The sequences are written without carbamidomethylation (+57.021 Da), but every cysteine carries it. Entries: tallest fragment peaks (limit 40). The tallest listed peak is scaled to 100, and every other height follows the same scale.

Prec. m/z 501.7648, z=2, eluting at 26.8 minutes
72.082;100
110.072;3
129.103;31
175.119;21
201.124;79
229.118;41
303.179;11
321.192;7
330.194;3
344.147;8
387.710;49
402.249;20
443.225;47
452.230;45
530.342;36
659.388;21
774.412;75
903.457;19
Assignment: VEDEKVQR (prob. 99%)
Elemental formula: C41H71N13O16 | Matched intensity: 94% | Bond coverage: 7 of 7 | Protein match: tRNA sulfurtransferase (thiI, Q88CY4) | Protein positions: 56-63 | Protein's organism: Pseudomonas putida | Neutral mass: 1001.515 Da | Stretches of unproven order: none
Peak annotations: immonium V at 72.08, y1 at 175.12, a2 at 201.12, b2 at 229.12, y2 at 303.18, y5-H2O++ at 321.19, y5++ at 330.19, b3 at 344.15, y6++ at 387.71, y3 at 402.25, y7-H2O++ at 443.23, y7++ at 452.23, y4 at 530.34, y5 at 659.39, y6 at 774.41, y7 at 903.46

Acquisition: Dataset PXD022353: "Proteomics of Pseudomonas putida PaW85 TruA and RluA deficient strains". Taxon: Pseudomonas putida KT2440. Sample details: strain: PaW85 (KT2440 isogenic); material: whole cells; genotype: rluA deletion; medium: M9 glucose + casamino acids; time: mid-log phase. Enzyme used for proteolysis: trypsin. Mass spectrometer used: LTQ Orbitrap XL.